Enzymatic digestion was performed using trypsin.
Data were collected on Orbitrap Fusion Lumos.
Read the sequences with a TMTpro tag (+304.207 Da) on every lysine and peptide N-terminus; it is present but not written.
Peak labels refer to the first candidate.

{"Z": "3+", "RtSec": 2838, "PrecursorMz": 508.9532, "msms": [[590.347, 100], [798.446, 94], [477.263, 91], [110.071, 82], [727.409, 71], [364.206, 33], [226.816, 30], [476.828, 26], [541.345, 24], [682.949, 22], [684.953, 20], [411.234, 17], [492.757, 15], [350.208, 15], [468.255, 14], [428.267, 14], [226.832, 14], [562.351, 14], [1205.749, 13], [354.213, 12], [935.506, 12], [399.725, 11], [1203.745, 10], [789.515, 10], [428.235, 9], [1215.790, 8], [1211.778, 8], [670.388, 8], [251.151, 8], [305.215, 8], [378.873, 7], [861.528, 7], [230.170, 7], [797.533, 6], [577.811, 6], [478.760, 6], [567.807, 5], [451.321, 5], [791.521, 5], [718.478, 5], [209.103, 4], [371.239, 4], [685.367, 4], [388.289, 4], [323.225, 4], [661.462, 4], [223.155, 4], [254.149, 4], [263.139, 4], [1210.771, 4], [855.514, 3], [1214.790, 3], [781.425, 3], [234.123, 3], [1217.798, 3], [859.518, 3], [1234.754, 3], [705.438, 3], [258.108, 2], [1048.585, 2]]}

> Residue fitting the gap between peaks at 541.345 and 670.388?
For a gap of 129.043, the match is glutamate (E), with residue mass 129.043.

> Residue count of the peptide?
12 residues in total.

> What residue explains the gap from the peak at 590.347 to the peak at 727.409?
Between the peaks lies a gap of 137.062, matching histidine (H), for which the residue mass is 137.059.

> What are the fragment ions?
371.239 -> y3, 541.345 -> y5, 670.388 -> y6, 935.506 -> y9, 468.255 -> y9^2, 1048.585 -> y10, 477.263 -> b2, 590.347 -> b3, 727.409 -> b4, 364.206 -> b4^2, 798.446 -> b5, 399.725 -> b5^2, 428.235 -> b6^2, 492.757 -> b7^2, 577.811 -> b9^2, 354.213 -> y3-NH3, 411.234 -> y4-NH3, 781.425 -> y8-NH3, 562.351 -> a3, 209.103 -> int. HA, 223.155 -> int. LH-CO, 251.151 -> int. LH, 254.149 -> int. GPV, 258.108 -> int. AGE, 110.071 -> imm(H), 305.215 -> whole tag

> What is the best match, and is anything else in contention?
GDLHAGEIGPVR
Assignment confidence: 0.99

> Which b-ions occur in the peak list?
b2, b3, b4, b5, b6, b7 and b9.